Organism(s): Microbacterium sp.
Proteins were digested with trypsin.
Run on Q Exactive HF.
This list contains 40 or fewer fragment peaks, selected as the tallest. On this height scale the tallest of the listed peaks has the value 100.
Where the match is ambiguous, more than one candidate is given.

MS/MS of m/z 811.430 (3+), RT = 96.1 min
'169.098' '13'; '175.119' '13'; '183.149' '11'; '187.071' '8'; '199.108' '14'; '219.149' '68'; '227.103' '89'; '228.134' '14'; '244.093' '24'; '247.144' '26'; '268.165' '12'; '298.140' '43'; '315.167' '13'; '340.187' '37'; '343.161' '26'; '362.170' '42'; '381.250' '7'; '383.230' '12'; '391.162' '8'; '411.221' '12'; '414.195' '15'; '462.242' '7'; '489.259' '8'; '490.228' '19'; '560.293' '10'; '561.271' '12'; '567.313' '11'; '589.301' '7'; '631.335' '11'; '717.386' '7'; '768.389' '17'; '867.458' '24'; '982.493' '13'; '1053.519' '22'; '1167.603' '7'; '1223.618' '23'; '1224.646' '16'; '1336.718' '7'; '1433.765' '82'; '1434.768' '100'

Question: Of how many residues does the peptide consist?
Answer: Peptide length = 23 residues.

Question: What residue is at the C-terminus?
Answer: R, that is, arginine.

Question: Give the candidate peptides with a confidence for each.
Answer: FVDAGVAPEIPLGLADVHAAWQR [99%]

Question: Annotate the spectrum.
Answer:
y13 isotope 1434.768
int PE 227.103
y13 1433.765
a2 219.149
int APE 298.140
b3 362.170
int PEI 340.187
b2 247.144
int VDAG 343.161
int DAG 244.093
y7 867.458
y11 1223.618
y9 1053.519
b5 490.228
y6 768.389
int PE-CO 199.108
int AGV 228.134
y1 175.119
y8 982.493
int AP 169.098
int APEI 411.221
int VAP 268.165
y5 631.335
int PLGLAD 567.313
y4 560.293
y3 489.259
int DA 187.071
y13++ 717.386
y12 1336.718
int IPLG 381.250
b6 589.301

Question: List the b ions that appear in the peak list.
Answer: b2, b3, b5 and b6.

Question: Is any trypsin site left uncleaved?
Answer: Zero.